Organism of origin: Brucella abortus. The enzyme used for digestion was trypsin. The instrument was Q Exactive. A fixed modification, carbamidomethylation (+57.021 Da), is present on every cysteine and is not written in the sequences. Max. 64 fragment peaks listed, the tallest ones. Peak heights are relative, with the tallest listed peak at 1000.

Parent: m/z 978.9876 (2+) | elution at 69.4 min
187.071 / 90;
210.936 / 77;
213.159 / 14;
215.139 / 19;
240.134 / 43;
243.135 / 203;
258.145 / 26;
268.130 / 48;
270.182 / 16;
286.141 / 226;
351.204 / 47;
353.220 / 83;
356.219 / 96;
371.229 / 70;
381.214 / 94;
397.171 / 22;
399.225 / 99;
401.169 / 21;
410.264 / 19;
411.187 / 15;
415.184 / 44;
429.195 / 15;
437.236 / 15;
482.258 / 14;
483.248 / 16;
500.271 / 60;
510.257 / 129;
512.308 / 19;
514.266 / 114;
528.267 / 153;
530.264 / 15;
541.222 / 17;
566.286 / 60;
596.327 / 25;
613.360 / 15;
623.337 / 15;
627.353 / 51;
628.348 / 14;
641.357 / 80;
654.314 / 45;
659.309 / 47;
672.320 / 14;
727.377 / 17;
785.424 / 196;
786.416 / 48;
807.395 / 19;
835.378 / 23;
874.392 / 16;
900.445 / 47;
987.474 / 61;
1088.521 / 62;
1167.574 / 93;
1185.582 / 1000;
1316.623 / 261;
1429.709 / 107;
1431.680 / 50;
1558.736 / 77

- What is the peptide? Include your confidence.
  1. EGVIELMPTSDGTLYGFK: almost certain

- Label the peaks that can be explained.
  187.071 (b2) | 213.159 (internal VI) | 215.139 (internal TL) | 243.135 (internal IE) | 258.145 (a3) | 268.130 (b3-H2O) | 270.182 (internal GVI) | 286.141 (b3) | 351.204 (y3) | 356.219 (internal IEL) | 371.229 (a4) | 381.214 (b4-H2O) | 399.225 (b4) | 401.169 (internal PTSD) | 500.271 (a5) | 510.257 (b5-H2O) | 514.266 (y4) | 528.267 (b5) | 613.360 (a6) | 623.337 (b6-H2O) | 627.353 (y5) | 641.357 (b6) | 785.424 (y7) | 900.445 (y8) | 987.474 (y9) | 1088.521 (y10) | 1167.574 (y11-H2O) | 1185.582 (y11) | 1316.623 (y12) | 1429.709 (y13) | 1558.736 (y14)